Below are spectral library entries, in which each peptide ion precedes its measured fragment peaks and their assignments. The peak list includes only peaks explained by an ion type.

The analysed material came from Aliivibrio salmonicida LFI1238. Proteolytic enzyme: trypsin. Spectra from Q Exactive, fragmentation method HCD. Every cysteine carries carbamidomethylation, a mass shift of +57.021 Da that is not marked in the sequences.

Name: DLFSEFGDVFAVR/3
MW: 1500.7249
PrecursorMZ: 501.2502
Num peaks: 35
120.081 100 Imm-F
143.118 4 internal AV-CO
158.092 4 y(1)-NH3
171.113 4 internal AV
173.056 1 internal GD
175.119 25 y(1)
189.087 3 internal SE-CO
191.118 4 internal FA-CO
199.071 3 internal SE-H2O
201.123 51 a(2)
205.097 1 internal FG
207.113 5 internal FS-CO
217.082 6 internal SE
217.097 7 internal FS-H2O
219.113 4 internal FA
229.118 18 b(2)
235.108 4 internal FS
246.650 4 y(4)++
257.161 6 y(2)-NH3
274.187 11 y(2)
277.118 1 internal EF
320.124 7 internal FGD
328.198 3 y(3)-NH3
345.224 34 y(3)
346.139 6 internal FSE-H2O
364.151 4 internal FSE
376.187 6 b(3)
445.208 3 b(4)-H2O
475.268 1 y(4)-NH3
492.293 54 y(4)
574.251 3 b(5)-H2O
591.362 7 y(5)
706.389 5 y(6)
763.408 9 y(7)
910.477 4 y(8)
Match confidence: 99%

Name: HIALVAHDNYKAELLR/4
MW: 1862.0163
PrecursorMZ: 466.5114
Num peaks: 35
136.076 53 Imm-Y
143.118 18 internal VA-CO
157.133 27 internal IA-CO
171.113 13 internal VA
173.092 11 internal AE-CO
175.119 62 y(1)
185.128 25 internal IA
200.139 15 internal KA
201.087 14 internal AE
209.104 19 internal AH
223.155 88 a(2)
230.077 11 internal DN
251.150 53 b(2)
253.093 18 internal HD
288.203 18 y(2)
304.177 22 b(3)-H2O
314.170 11 internal AEL
322.187 26 b(3)
401.287 44 y(3)
420.223 12 y(10)+++
429.235 17 b(8)++
435.271 37 b(4)
486.255 26 b(9)++
530.330 43 y(4)
534.341 14 b(5)
561.302 15 y(9)++
567.788 11 b(10)++
601.366 100 y(5)
605.381 15 b(6)
629.830 31 y(10)++
665.349 19 y(11)++
714.883 12 y(12)++
729.460 12 y(6)
1006.566 12 y(8)
1121.593 19 y(9)
Match confidence: 99%